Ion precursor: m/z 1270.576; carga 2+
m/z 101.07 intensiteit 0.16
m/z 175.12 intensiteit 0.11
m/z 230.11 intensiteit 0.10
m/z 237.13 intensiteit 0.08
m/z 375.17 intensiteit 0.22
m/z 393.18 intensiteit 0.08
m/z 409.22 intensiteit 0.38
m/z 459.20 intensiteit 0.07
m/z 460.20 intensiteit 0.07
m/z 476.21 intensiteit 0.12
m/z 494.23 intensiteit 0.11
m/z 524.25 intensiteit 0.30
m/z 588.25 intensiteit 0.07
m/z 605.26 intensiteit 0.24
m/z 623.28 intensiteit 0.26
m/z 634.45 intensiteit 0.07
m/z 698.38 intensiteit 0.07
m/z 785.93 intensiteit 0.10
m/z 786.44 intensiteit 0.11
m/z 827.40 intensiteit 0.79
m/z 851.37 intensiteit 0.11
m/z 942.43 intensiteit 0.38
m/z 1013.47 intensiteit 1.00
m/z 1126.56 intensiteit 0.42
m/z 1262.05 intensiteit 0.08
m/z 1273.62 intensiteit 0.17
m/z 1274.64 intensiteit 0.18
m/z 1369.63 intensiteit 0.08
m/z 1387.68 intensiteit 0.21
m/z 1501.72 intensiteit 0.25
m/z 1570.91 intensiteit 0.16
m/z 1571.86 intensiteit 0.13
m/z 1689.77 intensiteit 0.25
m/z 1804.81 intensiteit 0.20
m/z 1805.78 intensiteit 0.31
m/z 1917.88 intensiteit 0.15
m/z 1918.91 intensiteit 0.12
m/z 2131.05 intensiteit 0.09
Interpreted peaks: 175.12 (y1 +R), 409.22 (y3 +SF), 524.25 (y4 +D), 827.40 (y7 +GFV), 942.43 (y8 +D), 1013.47 (y9 +A), 1126.56 (y10 +I), 1273.62 (y11 +F), 1387.68 (y12 +N), 1501.72 (y13 +N), 1689.77 (y15 +GM), 1804.81 (y16 +D), 1917.88 (y17 +I), 393.18 (b3 +YTQ), 494.23 (b4 +T), 851.37 (b7 +EID), 1369.63 (y12-H2O), 375.17 (b3-H2O), 476.21 (b4-H2O), 605.26 (b5-H2O), 237.13 (a2), 1262.05 (prec-NH3 2+), 230.11 (int. TQ), 101.07 (imm(Q))
Possible identities:
1. YTQTEIDGMNNFIADGFVDSFR [almost certain]
Modifications: none | Chemical formula: C112H162N28O38S | Monoisotopic mass: 2539.1326 Da | Explained intensity: 77% | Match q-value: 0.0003 | Source protein: Exodeoxyribonuclease III Xth (Celly_0293, F0RHL9) | Taxon: Cellulophaga lytica | Precursor neutral mass: 2539.137 Da | Termini: one end was not made by the enzyme

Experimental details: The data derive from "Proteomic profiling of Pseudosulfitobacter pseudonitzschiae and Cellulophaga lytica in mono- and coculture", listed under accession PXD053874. The study's record names Cellulophaga lytica and Pseudosulfitobacter pseudonitzschiae. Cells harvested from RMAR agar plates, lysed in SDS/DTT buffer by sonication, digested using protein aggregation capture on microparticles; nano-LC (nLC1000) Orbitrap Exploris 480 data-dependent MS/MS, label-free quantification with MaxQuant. Peptides were generated by digestion with trypsin. Fragmentation was carried out by HCD, with Orbitrap Exploris 480 as the instrument.